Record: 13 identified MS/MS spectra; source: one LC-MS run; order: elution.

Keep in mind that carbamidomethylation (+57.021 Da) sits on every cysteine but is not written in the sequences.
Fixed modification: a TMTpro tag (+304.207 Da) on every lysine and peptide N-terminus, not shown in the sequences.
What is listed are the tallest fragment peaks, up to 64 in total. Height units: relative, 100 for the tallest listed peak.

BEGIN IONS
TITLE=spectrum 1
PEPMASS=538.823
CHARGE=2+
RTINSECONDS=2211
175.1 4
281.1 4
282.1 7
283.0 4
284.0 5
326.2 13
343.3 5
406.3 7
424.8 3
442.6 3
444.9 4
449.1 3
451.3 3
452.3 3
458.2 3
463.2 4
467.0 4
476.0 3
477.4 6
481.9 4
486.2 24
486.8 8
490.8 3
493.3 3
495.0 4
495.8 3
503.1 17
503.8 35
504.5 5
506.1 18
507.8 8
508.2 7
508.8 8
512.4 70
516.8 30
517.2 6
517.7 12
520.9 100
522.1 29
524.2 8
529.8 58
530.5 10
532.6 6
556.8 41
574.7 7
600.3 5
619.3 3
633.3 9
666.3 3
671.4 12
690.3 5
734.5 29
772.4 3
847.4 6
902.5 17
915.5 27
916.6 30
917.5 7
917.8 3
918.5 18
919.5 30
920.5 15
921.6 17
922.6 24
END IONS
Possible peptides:
* TAGVTPAR: 95%
Calculated mass: 1075.6310 Da
Backbone bonds with an ion: 5 of 7
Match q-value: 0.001
Peak identities: 175.1 -> y1 | 326.2 -> y3-NH3 | 343.3 -> y3 | 406.3 -> b1 | 477.4 -> b2 | 529.8 -> prec-H2O++ | 600.3 -> y6 | 633.3 -> b4 | 671.4 -> y7 | 734.5 -> b5 | 902.5 -> b7

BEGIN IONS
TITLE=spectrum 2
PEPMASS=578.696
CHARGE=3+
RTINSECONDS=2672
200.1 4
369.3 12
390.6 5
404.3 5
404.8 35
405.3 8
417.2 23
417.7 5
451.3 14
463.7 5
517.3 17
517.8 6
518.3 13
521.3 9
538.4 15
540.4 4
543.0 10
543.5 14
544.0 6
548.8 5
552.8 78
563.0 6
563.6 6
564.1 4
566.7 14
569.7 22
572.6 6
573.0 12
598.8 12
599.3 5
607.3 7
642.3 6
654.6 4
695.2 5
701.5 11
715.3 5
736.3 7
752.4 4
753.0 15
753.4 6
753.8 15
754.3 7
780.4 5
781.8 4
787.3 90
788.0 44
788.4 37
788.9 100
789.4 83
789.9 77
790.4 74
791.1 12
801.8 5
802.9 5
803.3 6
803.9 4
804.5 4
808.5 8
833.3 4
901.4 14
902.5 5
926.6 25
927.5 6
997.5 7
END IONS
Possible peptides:
* KAPQYSK: 99%
Calculated mass: 1733.0657 Da
Backbone bonds with an ion: 5 of 6
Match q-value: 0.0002
Peak identities: 369.3 -> b1++ | 404.8 -> b2++ | 451.3 -> y1 | 517.3 -> b4++ | 521.3 -> y2-NH3 | 538.4 -> y2 | 573.0 -> prec-H2O+++ | 598.8 -> b5++ | 701.5 -> y3 | 808.5 -> b2 | 926.6 -> y5 | 927.5 -> y5 M+1 | 997.5 -> y6

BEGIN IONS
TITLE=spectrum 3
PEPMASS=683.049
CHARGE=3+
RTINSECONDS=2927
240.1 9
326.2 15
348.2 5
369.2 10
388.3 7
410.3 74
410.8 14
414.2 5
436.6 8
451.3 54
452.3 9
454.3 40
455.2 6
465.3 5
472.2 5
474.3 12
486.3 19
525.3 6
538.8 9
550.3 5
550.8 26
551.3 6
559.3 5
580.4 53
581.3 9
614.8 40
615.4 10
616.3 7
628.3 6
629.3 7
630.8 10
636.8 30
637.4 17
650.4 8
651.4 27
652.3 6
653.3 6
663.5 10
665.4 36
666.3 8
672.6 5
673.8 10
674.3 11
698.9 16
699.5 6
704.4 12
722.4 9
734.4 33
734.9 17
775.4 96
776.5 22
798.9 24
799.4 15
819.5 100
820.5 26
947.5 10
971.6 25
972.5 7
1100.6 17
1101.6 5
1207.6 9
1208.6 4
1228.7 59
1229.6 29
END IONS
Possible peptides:
* AAEQAPVEQPAAEK: 99%
Calculated mass: 2046.1243 Da
Backbone bonds with an ion: 9 of 13
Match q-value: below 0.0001
Peak identities: 326.2 -> y3++ | 348.2 -> a1 | 388.3 -> b5++ | 410.3 -> y5++ | 451.3 -> y1 | 452.3 -> y1 M+1 | 474.3 -> y6++ | 486.3 -> b7++ | 538.8 -> y7++ | 550.8 -> b8++ | 580.4 -> y2 | 581.3 -> y2 M+1 | 614.8 -> b9++ | 636.8 -> y9++ | 651.4 -> y3 | 652.3 -> y3 M+1 | 663.5 -> b10++ or y10-H2O++ | 672.6 -> y10++ | 698.9 -> b11++ | 704.4 -> b4 | 722.4 -> y4 | 734.4 -> b12++ | 775.4 -> b5 | 776.5 -> b5 M+1 | 798.9 -> b13++ | 819.5 -> y5 | 820.5 -> y5 M+1 | 947.5 -> y6 | 971.6 -> b7 | 972.5 -> b7 M+1 | 1100.6 -> b8 | 1101.6 -> b8 M+1 | 1228.7 -> b9 | 1229.6 -> b9 M+1

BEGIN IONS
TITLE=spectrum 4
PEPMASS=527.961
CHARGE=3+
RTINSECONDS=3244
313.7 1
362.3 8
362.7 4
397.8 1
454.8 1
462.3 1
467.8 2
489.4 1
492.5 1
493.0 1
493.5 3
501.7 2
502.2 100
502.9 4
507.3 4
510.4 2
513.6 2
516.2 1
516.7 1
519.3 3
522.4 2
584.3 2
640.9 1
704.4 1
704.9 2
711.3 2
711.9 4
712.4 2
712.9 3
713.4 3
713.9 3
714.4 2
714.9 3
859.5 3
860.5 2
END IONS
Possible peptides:
* RFDAEATALQR: 90%
Calculated mass: 1580.8595 Da
Backbone bonds with an ion: 1 of 10
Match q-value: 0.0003
Peak identities: 362.3 -> b3++ | 859.5 -> y8

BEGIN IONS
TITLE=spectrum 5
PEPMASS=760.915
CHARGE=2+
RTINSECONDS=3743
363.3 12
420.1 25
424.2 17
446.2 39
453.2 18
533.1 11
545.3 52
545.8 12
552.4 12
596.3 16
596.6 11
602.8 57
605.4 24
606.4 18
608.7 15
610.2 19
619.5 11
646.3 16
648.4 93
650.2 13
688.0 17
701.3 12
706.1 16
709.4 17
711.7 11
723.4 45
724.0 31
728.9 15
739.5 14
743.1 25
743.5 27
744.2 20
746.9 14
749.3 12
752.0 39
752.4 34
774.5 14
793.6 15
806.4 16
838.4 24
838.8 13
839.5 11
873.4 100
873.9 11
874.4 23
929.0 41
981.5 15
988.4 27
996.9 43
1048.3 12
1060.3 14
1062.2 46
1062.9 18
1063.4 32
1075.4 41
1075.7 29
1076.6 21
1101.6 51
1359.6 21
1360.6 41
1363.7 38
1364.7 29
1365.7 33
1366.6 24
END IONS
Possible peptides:
* DIDGALADVATR: 90%
Calculated mass: 1519.8167 Da
Backbone bonds with an ion: 4 of 11
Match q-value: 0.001
Peak identities: 420.1 -> b1 | 446.2 -> y4 | 533.1 -> b2 | 648.4 -> b3 | 752.0 -> prec-H2O++ | 873.4 -> y9 | 988.4 -> y10 | 1075.4 -> b8 | 1101.6 -> y11

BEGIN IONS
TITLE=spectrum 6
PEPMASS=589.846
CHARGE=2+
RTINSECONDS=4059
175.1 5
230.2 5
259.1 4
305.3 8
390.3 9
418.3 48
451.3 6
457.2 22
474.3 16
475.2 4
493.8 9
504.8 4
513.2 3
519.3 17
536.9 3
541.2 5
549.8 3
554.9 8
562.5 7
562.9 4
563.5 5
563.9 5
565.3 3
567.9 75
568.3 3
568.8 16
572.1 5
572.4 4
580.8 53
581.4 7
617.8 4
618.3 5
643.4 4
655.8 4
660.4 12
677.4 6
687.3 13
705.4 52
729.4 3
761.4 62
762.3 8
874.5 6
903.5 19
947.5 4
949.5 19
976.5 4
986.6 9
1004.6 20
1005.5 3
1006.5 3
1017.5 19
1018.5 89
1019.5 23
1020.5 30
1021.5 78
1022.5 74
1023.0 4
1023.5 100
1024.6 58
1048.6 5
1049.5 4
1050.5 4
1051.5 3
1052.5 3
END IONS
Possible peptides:
* ITWPTTR: 99%
Calculated mass: 1177.6780 Da
Backbone bonds with an ion: 5 of 6
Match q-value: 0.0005
Peak identities: 175.1 -> y1 | 259.1 -> y2-NH3 | 390.3 -> a1 | 418.3 -> b1 | 457.2 -> y4-NH3 | 474.3 -> y4 | 475.2 -> y4 M+1 | 519.3 -> b2 | 580.8 -> prec-H2O++ | 643.4 -> y5-NH3 | 660.4 -> y5 | 677.4 -> a3 | 687.3 -> b3-H2O | 705.4 -> b3 | 761.4 -> y6 | 762.3 -> y6 M+1 | 903.5 -> b5 | 976.5 -> a6 | 986.6 -> b6-H2O | 1004.6 -> b6 | 1005.5 -> b6 M+1

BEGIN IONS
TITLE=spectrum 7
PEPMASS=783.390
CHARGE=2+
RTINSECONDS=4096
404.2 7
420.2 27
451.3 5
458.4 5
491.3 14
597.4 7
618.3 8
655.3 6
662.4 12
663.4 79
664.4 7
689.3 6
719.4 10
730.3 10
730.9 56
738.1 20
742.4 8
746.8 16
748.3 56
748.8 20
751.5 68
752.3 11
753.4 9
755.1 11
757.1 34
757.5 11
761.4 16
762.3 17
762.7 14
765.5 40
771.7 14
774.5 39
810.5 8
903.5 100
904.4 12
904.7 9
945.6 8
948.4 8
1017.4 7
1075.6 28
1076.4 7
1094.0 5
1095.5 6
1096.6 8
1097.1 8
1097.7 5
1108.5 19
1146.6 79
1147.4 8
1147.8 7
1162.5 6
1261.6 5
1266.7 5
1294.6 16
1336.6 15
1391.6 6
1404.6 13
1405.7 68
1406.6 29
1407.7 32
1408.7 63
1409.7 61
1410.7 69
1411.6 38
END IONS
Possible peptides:
* DAGDLTACWPR: 99%
Calculated mass: 1564.7629 Da
Backbone bonds with an ion: 8 of 10
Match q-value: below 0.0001
Peak identities: 420.2 -> b1 | 458.4 -> y3 | 491.3 -> b2 | 618.3 -> y4 | 663.4 -> b4 | 664.4 -> b4 M+1 | 689.3 -> y5 | 774.5 -> prec-H2O++ | 903.5 -> y7 | 904.4 -> y7 M+1 | 948.4 -> b7 | 1075.6 -> y9 | 1076.4 -> y9 M+1 | 1108.5 -> b8 | 1146.6 -> y10 | 1266.7 -> a9 | 1294.6 -> b9 | 1391.6 -> b10

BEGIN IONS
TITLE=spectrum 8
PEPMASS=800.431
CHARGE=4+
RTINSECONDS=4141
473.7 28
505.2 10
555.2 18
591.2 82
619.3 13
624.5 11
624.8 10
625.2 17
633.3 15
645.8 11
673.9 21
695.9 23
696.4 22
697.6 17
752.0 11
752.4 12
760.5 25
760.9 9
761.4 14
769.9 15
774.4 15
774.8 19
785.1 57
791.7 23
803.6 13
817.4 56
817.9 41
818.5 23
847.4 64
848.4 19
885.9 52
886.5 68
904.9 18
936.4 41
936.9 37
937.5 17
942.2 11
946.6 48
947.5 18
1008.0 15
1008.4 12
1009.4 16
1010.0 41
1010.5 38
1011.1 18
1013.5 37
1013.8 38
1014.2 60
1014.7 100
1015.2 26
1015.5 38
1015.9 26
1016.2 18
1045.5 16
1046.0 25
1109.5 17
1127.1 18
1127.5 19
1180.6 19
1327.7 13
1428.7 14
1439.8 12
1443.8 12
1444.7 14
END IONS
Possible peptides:
* AEAGVDVYAFTHNETSTGVAAPVKR: 99%
Calculated mass: 3197.6966 Da
Backbone bonds with an ion: 12 of 24
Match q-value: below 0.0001
Peak identities: 505.2 -> b2 | 591.2 -> y14+++ | 624.8 -> y15+++ | 633.3 -> b4 | 673.9 -> y16+++ | 695.9 -> y11++ | 697.6 -> y17+++ | 760.5 -> y12++ | 774.4 -> b12-H2O++ | 785.1 -> y19+++ | 803.6 -> y4 | 817.4 -> y13++ | 847.4 -> b6 | 848.4 -> b6 M+1 | 885.9 -> y14++ | 904.9 -> b14++ | 936.4 -> y15++ | 946.6 -> b7 | 947.5 -> b7 M+1 | 1010.0 -> y16++ | 1046.0 -> y17++ | 1109.5 -> b8 | 1127.1 -> y18++ | 1180.6 -> b9 | 1327.7 -> b10 | 1428.7 -> b11

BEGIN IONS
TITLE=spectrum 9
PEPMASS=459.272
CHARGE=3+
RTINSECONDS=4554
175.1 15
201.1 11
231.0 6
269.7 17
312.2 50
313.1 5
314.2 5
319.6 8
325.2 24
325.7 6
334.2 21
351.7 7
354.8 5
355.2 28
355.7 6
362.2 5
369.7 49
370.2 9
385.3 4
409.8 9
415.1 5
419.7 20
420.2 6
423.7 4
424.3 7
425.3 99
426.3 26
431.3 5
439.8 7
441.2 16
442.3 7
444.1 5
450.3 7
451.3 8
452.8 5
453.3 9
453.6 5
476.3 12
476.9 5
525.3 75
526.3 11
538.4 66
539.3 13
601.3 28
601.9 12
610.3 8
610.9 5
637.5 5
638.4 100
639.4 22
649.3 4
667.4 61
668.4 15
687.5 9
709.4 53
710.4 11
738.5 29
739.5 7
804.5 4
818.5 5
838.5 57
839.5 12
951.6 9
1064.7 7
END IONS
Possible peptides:
* GYLAELIHR: 99%
Calculated mass: 1374.7944 Da
Backbone bonds with an ion: 8 of 8
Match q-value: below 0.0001
Peak identities: 175.1 -> y1 | 269.7 -> y4++ | 312.2 -> y2 | 325.2 -> y5-H2O++ | 334.2 -> y5++ or a1 | 355.2 -> b4++ | 362.2 -> b1 | 369.7 -> y6++ | 419.7 -> b5++ | 425.3 -> y3 | 453.3 -> prec-H2O+++ | 476.3 -> b6++ | 525.3 -> b2 | 526.3 -> b2 M+1 | 538.4 -> y4 | 539.3 -> y4 M+1 | 601.3 -> b8++ | 610.3 -> a3 | 638.4 -> b3 | 639.4 -> b3 M+1 | 667.4 -> y5 | 668.4 -> y5 M+1 | 709.4 -> b4 | 710.4 -> b4 M+1 | 738.5 -> y6 | 739.5 -> y6 M+1 | 838.5 -> b5 | 839.5 -> b5 M+1 | 951.6 -> b6 | 1064.7 -> b7

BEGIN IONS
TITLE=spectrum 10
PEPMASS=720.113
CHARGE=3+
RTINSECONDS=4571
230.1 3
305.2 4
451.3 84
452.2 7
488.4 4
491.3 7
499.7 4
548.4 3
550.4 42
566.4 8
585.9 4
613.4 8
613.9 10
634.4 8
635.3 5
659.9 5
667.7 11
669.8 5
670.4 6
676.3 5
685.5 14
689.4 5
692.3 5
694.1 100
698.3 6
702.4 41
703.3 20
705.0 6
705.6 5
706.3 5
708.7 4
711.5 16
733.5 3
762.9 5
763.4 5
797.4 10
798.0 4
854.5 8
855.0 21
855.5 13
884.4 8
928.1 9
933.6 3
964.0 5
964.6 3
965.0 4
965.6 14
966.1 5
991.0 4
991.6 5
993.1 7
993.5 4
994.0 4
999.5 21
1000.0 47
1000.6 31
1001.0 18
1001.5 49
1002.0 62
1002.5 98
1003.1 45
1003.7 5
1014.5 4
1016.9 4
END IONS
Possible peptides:
* SLEVSLGGLKDK: 90%
Calculated mass: 2157.3191 Da
Backbone bonds with an ion: 5 of 11
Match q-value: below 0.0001
Peak identities: 451.3 -> y1 | 452.2 -> y1 M+1 | 548.4 -> y2-H2O | 566.4 -> y2 | 613.4 -> y6++ | 634.4 -> b3 | 733.5 -> b4 | 797.4 -> b10++ | 855.0 -> b11++ | 933.6 -> b6

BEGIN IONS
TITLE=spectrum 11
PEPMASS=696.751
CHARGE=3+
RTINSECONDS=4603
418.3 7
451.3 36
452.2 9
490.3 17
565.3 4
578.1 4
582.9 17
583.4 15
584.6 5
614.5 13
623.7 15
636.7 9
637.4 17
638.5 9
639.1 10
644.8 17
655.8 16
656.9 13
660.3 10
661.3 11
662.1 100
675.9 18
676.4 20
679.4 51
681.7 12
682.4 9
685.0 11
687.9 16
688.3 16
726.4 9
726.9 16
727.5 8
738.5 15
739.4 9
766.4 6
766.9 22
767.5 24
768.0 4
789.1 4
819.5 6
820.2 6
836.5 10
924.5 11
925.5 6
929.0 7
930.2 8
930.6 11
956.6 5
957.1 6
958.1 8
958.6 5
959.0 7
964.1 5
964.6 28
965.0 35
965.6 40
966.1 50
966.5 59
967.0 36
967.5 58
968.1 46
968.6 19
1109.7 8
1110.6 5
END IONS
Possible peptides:
* LKEGQWTWK: 90%
Calculated mass: 2087.2349 Da
Backbone bonds with an ion: 6 of 8
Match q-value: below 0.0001
Peak identities: 418.3 -> b1 | 451.3 -> y1 | 452.2 -> y1 M+1 | 490.3 -> b3++ | 582.9 -> b5++ | 637.4 -> y2 | 675.9 -> b6++ | 726.9 -> b7++ | 738.5 -> y3 | 819.5 -> b8++ | 924.5 -> y4 | 925.5 -> y4 M+1 | 1109.7 -> y6 | 1110.6 -> y6 M+1

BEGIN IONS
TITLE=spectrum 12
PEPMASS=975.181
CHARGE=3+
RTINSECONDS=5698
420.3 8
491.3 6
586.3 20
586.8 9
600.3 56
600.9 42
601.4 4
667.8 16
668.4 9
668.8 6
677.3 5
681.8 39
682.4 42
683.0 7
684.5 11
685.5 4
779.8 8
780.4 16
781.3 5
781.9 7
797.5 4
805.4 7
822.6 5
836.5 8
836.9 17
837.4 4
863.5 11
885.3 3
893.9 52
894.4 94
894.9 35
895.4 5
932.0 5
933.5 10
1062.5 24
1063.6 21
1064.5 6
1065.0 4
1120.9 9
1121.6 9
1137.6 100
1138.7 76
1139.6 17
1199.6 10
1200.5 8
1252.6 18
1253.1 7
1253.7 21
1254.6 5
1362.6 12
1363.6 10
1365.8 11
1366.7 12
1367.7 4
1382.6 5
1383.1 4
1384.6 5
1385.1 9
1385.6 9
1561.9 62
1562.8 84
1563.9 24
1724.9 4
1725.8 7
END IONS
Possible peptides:
* DAWQQEHYPVLDPNELPVSLLR: 99%
Calculated mass: 2922.5200 Da
Backbone bonds with an ion: 12 of 21
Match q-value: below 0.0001
Peak identities: 420.3 -> b1 | 491.3 -> b2 | 600.3 -> b7++ | 677.3 -> b3 | 681.8 -> b8++ | 684.5 -> y6 | 685.5 -> y6 M+1 | 779.8 -> b10++ | 797.5 -> y7 | 805.4 -> b4 | 836.5 -> b11++ | 863.5 -> y15++ | 894.4 -> b12++ | 933.5 -> b5 or b13-H2O++ | 1062.5 -> b6 | 1120.9 -> b16++ | 1137.6 -> y10 | 1138.7 -> y10 M+1 | 1199.6 -> b7 | 1200.5 -> b7 M+1 | 1252.6 -> y11 or y21++ | 1362.6 -> b8 | 1363.6 -> b8 M+1 | 1365.8 -> y12 | 1366.7 -> b21-NH3++ or b21-H2O++ | 1561.9 -> y14 | 1724.9 -> y15

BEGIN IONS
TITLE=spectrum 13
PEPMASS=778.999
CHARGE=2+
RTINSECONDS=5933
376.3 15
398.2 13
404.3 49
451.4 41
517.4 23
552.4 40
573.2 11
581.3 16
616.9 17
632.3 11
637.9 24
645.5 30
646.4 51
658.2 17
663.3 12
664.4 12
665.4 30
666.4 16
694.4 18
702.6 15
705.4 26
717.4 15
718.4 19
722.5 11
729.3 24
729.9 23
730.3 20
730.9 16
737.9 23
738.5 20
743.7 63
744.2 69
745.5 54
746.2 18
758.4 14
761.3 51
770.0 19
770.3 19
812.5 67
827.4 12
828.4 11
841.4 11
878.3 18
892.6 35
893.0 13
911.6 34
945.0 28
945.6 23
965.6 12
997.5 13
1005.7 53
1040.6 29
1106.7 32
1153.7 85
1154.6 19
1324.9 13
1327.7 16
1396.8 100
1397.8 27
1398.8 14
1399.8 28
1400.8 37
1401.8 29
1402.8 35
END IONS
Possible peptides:
* VLEVFLTK: 99%
Calculated mass: 1555.9835 Da
Backbone bonds with an ion: 7 of 7
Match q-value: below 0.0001
Peak identities: 376.3 -> a1 | 404.3 -> b1 | 451.4 -> y1 | 517.4 -> b2 | 552.4 -> y2 | 646.4 -> b3 | 665.4 -> y3 | 666.4 -> y3 M+1 | 745.5 -> b4 | 770.0 -> prec-H2O++ | 812.5 -> y4 | 892.6 -> b5 | 911.6 -> y5 | 1005.7 -> b6 | 1040.6 -> y6 | 1106.7 -> b7 | 1153.7 -> y7 | 1154.6 -> y7 M+1

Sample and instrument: The biological source of the sample is Streptomyces formicae. Sample conditions: material: whole-cell biomass; medium: SFM agar; time: 5 days growth. Protease: trypsin. Mass spectrometer: Orbitrap Eclipse. Fragmentation method: CID. Fragment tolerance: 0.5 m/z.